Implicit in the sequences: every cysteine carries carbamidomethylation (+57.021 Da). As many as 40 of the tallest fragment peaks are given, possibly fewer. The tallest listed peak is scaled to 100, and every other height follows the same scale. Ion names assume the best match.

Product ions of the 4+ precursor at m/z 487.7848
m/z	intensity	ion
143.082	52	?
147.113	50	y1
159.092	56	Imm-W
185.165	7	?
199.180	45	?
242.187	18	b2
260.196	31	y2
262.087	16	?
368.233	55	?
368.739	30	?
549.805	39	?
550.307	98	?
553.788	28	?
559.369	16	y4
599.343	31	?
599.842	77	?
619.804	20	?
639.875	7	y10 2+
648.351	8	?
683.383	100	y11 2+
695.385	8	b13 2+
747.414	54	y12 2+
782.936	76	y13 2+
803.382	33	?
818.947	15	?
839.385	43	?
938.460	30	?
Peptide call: LKAAAQSIDRTPHWLIK
Match confidence: high, 99%
Alternatives: none close
Modifications: none
Share of listed intensity explained: 40%
Backbone bonds with an ion: 8 of 16
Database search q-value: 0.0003
Protein's organism: Pseudomonas putida
Order not shown by the fragments: L1-K2, I8-H13, W14-L15

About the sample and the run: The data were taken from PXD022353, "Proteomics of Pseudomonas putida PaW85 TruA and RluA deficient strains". Biological source: Pseudomonas putida KT2440. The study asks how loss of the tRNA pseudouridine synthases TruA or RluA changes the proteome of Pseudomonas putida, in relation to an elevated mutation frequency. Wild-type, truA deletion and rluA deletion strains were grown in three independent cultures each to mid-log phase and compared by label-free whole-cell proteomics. Sample details: strain: PaW85 (KT2440 isogenic); material: whole cells; genotype: truA deletion; medium: M9 glucose + casamino acids; time: mid-log phase. Enzyme used for proteolysis: trypsin. The instrument in this experiment was LTQ Orbitrap XL.